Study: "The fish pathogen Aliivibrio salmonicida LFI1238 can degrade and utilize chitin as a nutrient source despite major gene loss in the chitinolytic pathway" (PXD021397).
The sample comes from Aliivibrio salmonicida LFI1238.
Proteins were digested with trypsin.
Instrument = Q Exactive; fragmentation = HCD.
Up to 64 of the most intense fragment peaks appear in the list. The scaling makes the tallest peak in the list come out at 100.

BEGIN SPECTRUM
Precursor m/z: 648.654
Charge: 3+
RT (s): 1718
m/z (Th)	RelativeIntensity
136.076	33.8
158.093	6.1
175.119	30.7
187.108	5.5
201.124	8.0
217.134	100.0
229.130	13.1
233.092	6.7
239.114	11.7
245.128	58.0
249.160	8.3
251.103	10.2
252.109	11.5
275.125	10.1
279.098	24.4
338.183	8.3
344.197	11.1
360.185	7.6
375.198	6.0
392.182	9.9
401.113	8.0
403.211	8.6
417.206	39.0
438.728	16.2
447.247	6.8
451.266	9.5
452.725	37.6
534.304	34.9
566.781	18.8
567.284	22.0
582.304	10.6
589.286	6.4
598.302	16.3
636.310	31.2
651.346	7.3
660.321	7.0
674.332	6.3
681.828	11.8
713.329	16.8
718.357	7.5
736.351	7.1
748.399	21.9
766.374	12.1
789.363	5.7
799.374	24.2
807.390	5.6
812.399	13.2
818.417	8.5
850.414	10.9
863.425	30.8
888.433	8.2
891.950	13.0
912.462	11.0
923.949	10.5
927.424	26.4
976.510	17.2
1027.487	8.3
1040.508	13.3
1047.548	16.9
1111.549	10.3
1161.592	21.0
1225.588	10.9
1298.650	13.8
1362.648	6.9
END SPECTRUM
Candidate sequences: {"PFVTHHNALDVDM[+15.9949]YLR": 0.99}
PTMs: oxidation on M13 | Formula: C87H130N24O25S | Intensity explained: 74% | Bonds covered: 13 of 15 | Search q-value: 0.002 | Source protein: Lysine--tRNA ligase (lysS, B6EMX2) | Residues: 212-227 | Organism: Aliivibrio salmonicida | Stretches of unproven order: T4-H5, Y14-L15
Fragment assignments:
- a2, 217.134
- b2, 245.128
- b7++, 417.206
- b8++, 452.725
- y4-CH4SO, 534.304
- imm Y, 136.076
- y7-CH4SO, 863.425
- y1, 175.119
- y7, 927.424
- b10++ isotope, 567.284
- y6-CH4SO, 748.399
- y10-CH4SO, 1161.592
- b10++, 566.781
- y8-CH4SO, 976.510
- y9-CH4SO, 1047.548
- y5, 713.329
- y4, 598.302
- y11-CH4SO, 1298.650
- y8, 1040.508
- y6, 812.399
- y15-CH4SO++, 891.950
- y11++, 681.828
- internal-TH, 239.114
- internal-HN, 252.109
- b3, 344.197
- y10, 1225.588
- y14++, 850.414
- b5, 582.304
- y15++, 923.949
- y9, 1111.549
- internal-HH, 275.125
- y3, 451.266
- y14-CH4SO++, 818.417
- internal-VTH, 338.183
- internal-VT, 201.124
- b6++, 360.185
- y11, 1362.648
- y1-NH3, 158.093